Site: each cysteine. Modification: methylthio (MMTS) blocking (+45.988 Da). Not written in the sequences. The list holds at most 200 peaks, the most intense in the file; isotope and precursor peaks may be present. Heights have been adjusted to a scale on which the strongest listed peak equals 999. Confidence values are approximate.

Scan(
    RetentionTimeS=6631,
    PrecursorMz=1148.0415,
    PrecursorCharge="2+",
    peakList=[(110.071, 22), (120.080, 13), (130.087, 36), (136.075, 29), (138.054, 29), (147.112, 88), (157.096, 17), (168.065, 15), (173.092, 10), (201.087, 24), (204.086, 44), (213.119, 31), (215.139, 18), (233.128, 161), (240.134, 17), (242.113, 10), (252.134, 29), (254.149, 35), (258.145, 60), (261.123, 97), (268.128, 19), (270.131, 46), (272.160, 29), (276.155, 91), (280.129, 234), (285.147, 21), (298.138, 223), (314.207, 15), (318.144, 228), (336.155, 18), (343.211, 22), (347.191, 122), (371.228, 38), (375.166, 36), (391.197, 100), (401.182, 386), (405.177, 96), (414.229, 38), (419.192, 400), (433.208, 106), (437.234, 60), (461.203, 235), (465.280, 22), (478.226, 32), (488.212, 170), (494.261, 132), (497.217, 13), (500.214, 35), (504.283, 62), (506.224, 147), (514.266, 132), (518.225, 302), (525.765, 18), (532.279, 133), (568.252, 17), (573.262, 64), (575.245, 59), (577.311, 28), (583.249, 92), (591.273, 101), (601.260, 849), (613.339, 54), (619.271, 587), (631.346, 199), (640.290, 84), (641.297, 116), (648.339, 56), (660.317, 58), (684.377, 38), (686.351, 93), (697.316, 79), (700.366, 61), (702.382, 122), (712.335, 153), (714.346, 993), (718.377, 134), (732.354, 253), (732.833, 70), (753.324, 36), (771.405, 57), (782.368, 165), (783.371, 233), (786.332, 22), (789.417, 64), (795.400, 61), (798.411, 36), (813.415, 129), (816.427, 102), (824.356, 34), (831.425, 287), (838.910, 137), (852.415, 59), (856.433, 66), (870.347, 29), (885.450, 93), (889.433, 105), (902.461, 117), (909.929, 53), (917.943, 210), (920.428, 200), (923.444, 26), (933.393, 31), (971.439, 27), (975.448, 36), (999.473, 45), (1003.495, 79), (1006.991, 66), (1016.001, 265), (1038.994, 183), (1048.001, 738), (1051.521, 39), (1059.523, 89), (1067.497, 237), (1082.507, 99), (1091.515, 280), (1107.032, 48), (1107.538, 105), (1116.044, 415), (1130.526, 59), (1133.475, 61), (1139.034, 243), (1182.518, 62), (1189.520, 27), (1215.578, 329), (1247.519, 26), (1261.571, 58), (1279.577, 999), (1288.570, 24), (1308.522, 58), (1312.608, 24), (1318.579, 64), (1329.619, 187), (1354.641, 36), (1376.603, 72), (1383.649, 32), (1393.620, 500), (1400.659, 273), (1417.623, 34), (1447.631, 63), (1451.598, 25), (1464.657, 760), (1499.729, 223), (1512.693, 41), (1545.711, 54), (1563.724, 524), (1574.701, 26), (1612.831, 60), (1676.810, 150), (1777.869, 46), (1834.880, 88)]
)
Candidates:
1. [+42.0106]-ASPYGTIVANPDFHAAM[+15.9949]FAEK, very strong
Chemical formula: C104H151N25O32S; Calculated mass: 2294.0678 Da; Explained intensity: 80%; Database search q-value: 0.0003; From protein: PUM-HD domain-containing protein (HPBE_LOCUS25471, A0A183GS02); Position in protein: 2-22; Organism: Heligmosomoides polygyrus; Neutral mass: 2294.068 Da
Marked peaks: 110.071 imm H, 120.080 imm F, 130.087 y1-NH3+, 136.075 imm Y, 147.112 y1+, 173.092 a2+, 201.087 b2+, 215.139 TI internal, 233.128 PY-CO internal, 254.149 GTI-H2O internal, 258.145 y2-H2O+, 261.123 PY internal, 272.160 GTI internal, 276.155 y2+, 280.129 b3-H2O+, 298.138 b3+, 314.207 TIV internal, 318.144 PYG internal, 347.191 y3+, 371.228 GTIV internal, 405.177 SPYG internal, 419.192 PYGT internal, 433.208 a4+, 461.203 b4+, 494.261 y4+, 497.217 PDFH internal, 500.214 b5-H2O+, 518.225 b5+, 532.279 PYGTI internal, 568.252 PDFHA internal, 583.249 y10-NH3++, 591.273 a6+, 601.260 b6-H2O+, 619.271 b6+, 631.346 PYGTIV internal, 640.290 y11++, 641.297 y5+, 648.339 y6-CH4SO+, 697.316 y12++, 712.335 y6+, 714.346 b7-H2O+, 732.354 b7+, 732.833 y13++, 782.368 y14++, 783.371 y7+, 813.415 b8-H2O+, 831.425 b8+, 838.910 y15++, 856.433 y8-CH4SO+, 889.433 y16++, 902.461 b9+, 917.943 y17++, 920.428 y8+, 999.473 y18++, 1003.495 y9-CH4SO+, 1016.001 y19-CH4SO++, 1038.994 y19-H2O++, 1048.001 y19++, 1059.523 y20-CH4SO++, 1067.497 y9+, 1082.507 y20-H2O++, 1091.515 y20++, 1116.044 p-CH4SO++, 1139.034 p-H2O++, 1182.518 y10+, 1215.578 y11-CH4SO+, 1261.571 y11-H2O+, 1279.577 y11+, 1329.619 y12-CH4SO+, 1376.603 y12-NH3+, 1393.620 y12+, 1400.659 y13-CH4SO+, 1447.631 y13-NH3+, 1464.657 y13+, 1499.729 y14-CH4SO+, 1545.711 y14-H2O+, 1563.724 y14+, 1676.810 y15+, 1777.869 y16+, 1834.880 y17+

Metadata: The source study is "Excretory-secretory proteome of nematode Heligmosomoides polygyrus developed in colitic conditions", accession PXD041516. organism=Heligmosomoides polygyrus bakeri. L4 larvae collected 6 days post infection, cultured in vitro by sex; excretory-secretory proteins trypsin digested; LC-MS/MS on LTQ Orbitrap Elite (HCD); Mascot search against NCBInr Nematoda. Recorded for this sample: material: excretory-secretory products; time: L4 stage (6 days post infection). The sample was digested using trypsin. The experiment used LTQ Orbitrap Elite as its mass spectrometer.